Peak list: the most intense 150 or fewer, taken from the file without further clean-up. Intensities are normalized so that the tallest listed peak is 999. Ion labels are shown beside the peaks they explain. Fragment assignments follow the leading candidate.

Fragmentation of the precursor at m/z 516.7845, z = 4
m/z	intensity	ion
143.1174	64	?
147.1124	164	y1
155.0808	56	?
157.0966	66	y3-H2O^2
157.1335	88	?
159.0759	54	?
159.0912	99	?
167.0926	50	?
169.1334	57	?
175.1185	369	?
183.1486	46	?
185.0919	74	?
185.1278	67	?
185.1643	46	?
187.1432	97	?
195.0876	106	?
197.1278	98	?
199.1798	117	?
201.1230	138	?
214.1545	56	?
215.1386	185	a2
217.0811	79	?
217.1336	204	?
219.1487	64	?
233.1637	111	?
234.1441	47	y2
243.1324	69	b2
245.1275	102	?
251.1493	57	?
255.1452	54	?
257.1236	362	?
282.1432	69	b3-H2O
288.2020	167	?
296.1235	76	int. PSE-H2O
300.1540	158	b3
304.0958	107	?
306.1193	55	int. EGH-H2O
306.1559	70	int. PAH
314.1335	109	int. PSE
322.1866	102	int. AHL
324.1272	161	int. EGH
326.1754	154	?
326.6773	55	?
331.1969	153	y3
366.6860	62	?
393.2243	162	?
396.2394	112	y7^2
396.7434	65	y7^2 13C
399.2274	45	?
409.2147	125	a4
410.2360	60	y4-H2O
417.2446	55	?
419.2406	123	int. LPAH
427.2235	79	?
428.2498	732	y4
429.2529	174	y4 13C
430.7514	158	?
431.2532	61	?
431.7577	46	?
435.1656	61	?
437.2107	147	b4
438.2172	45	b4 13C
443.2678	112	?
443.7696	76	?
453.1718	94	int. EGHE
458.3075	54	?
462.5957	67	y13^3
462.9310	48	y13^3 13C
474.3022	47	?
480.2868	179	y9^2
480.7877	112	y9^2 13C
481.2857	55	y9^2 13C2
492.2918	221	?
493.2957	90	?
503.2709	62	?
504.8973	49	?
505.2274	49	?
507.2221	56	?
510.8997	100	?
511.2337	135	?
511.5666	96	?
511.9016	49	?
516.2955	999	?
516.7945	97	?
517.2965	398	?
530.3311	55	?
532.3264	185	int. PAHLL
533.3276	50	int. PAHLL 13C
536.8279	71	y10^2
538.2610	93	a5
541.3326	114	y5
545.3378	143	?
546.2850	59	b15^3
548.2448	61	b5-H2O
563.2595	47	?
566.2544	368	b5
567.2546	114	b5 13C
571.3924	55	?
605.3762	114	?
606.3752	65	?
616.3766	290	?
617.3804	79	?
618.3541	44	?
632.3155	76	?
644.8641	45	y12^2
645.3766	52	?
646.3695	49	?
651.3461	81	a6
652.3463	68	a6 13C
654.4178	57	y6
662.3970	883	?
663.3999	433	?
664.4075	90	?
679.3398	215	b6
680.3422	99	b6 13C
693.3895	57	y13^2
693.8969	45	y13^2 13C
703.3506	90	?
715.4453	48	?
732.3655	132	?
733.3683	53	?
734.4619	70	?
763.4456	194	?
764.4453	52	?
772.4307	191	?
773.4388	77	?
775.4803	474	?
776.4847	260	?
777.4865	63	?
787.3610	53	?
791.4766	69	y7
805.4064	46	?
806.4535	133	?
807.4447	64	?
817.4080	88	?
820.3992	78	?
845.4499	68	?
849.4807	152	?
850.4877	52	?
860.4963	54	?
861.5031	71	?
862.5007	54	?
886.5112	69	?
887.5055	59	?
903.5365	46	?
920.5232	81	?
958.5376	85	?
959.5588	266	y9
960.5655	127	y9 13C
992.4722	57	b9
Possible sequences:
1. LEGHELPSELPAHLLPPSK	0.99
PTMs: none; Error: +1.8 ppm; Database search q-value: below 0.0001; Species: Mus musculus; Precursor neutral mass: 2063.109 Da

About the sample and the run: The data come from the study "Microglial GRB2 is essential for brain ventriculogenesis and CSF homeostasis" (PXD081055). The sample derives from Mus musculus. Experimental condition: material: whole brain; genotype: microglia-specific Grb2 knockout (Cx3cr1-Cre Grb2 fl/fl); health: hydrocephalus. For digestion, trypsin was used. The mass spectrometer used was Q Exactive Plus, with HCD as the fragmentation method.